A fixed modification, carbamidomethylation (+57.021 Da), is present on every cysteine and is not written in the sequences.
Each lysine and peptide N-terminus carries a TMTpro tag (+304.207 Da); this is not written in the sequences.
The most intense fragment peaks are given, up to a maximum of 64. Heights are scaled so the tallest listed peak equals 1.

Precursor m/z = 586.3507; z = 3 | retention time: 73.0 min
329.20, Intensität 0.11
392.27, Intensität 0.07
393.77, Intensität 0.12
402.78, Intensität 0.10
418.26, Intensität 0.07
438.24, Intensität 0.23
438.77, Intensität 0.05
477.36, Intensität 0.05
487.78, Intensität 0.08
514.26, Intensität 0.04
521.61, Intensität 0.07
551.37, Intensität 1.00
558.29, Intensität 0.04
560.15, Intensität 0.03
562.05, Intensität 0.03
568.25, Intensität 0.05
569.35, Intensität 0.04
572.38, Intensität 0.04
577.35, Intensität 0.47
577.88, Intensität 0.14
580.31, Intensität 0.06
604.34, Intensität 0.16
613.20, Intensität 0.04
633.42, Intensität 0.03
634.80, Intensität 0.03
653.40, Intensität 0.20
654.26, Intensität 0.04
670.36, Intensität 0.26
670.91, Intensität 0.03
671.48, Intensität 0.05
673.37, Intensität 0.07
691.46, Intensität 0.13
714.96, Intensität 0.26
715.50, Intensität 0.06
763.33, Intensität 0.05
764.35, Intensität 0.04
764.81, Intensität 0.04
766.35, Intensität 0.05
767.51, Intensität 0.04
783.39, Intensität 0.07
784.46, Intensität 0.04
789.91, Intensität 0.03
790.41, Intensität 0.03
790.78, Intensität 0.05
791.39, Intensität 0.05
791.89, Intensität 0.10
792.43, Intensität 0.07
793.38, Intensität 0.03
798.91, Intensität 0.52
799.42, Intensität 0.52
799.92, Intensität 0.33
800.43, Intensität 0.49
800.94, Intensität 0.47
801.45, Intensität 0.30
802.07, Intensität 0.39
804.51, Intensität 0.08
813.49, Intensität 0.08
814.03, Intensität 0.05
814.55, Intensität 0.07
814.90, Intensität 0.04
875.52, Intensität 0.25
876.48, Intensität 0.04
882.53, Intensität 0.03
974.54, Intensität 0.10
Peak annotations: y3 +PGR 329.20, y8++ 392.27, y9 +V 882.53, y10++ +A 477.36, y12++ +SI 577.35, b1 +L 418.26, b3 +AD 604.34, b4 +S 691.46, b5 +I 804.51, b5++ 402.78, b6 +A 875.52, b6++ 438.24, b7 +V 974.54, b7++ 487.78, b12++ 714.96, b14++ +PG 791.89, b4-H2O 673.37, y7 or y14++ 670.36, b6 M+1 876.48
Assignment: LADSIAVLGGARPGR
Probability correct: 0.99
Modifications: only the fixed ones
Molecular formula: C70[13C]7H134N22[15N]2O22
Error: +1.3 ppm
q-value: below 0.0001
Measured neutral mass: 1756.030 Da

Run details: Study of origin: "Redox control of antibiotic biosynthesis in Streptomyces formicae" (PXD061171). Species of origin: Streptomyces formicae. Sample details: material: whole-cell biomass; medium: SFM agar; time: 5 days growth. Digestion of the proteins employed trypsin. Fragmentation was carried out by CID, with Orbitrap Eclipse as the instrument. Expect fragment mass errors of up to 0.5 m/z.